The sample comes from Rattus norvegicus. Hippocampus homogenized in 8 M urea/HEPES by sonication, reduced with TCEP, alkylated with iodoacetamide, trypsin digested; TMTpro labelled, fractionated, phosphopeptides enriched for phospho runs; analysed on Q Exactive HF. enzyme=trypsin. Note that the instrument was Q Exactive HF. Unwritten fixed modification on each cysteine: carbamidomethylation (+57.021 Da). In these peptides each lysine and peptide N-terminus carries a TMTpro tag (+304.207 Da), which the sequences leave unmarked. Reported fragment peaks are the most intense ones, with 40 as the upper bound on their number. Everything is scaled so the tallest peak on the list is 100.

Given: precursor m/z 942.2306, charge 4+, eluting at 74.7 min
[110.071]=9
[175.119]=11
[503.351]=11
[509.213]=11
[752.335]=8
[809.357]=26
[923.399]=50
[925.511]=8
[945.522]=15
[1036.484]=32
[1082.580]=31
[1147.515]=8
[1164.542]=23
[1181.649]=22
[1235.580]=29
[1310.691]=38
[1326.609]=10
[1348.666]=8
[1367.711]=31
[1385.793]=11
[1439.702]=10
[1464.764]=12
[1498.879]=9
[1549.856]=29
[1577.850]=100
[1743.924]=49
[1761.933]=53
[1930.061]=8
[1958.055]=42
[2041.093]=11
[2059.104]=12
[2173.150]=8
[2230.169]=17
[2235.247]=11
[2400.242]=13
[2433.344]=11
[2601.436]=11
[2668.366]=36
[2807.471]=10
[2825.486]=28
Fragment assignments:
* 110.071 = imm. H
* 175.119 = y(1)+
* 503.351 = b(2)+
* 509.213 = y(4)+
* 752.335 = y(7)+
* 809.357 = y(8)+
* 923.399 = y(9)+
* 945.522 = b(6)+
* 1036.484 = y(10)+
* 1082.580 = b(7)+
* 1147.515 = y(11)-NH3+
* 1164.542 = y(11)+
* 1181.649 = b(8)+
* 1235.580 = y(12)+
* 1310.691 = b(9)+
* 1348.666 = y(13)+
* 1367.711 = b(10)+
* 1464.764 = b(11)+
* 1549.856 = a(12)+
* 1577.850 = b(12)+
* 1743.924 = b(14)-H2O+
* 1761.933 = b(14)+
* 1930.061 = a(16)+
* 1958.055 = b(16)+
* 2041.093 = b(17)-H2O+
* 2059.104 = b(17)+
* 2173.150 = b(18)+
* 2230.169 = b(19)+
* 2400.242 = b(21)-H2O+
* 2825.486 = b(25)-H2O+
First choice: VVPTEDHVEGPLPSPVTNGTSLAQLNGGSVCSSR, probability 99%
Modifications: only the fixed ones
Formula: C153[13C]7H262N44[15N]2O56S
Theoretical neutral mass: 3764.8964 Da
Residues the ladder does not order: V1-V2, P3-D6, P13-S14, P15-V16, T20-S21, G28-V30, C31-S33